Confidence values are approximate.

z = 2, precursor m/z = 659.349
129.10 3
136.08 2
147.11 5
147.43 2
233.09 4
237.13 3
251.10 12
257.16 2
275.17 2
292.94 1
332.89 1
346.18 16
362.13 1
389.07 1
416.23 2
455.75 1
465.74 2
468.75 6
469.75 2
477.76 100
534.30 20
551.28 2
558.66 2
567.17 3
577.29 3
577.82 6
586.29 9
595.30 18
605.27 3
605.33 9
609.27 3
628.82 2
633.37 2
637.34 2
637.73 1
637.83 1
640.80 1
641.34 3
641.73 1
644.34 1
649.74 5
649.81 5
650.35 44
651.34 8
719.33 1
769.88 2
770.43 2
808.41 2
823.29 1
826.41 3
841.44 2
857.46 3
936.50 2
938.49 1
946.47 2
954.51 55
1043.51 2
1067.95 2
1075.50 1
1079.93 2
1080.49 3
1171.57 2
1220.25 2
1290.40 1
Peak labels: y1 = 147.11; y2 = 275.17; y5 = 633.37; y6 = 770.43; y7 = 857.46; y8 = 954.51; y8^2 = 477.76; y9^2 = 534.30; y10^2 = 577.82; b2 = 251.10; b7 = 841.44; b10^2 = 586.29; y1-H2O = 129.10; y2-H2O = 257.16; y8-H2O = 936.50; y8-H2O^2 = 468.75; b2-H2O = 233.09; b3-H2O = 346.18; b10-H2O^2 = 577.29; p-H2O^2 = 650.35; immonium Y = 136.08
Top candidate: YSIPSHRTTQK, almost certain
PTMs: none
Formula: C57H92N18O18
Theoretical neutral mass: 1316.6837 Da
Matched intensity: 72%
Bonds covered: 9 of 10
Measured neutral mass: 1316.683 Da

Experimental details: Tandem mass spectra were obtained by HCD. These are synthetic peptides, not a digest.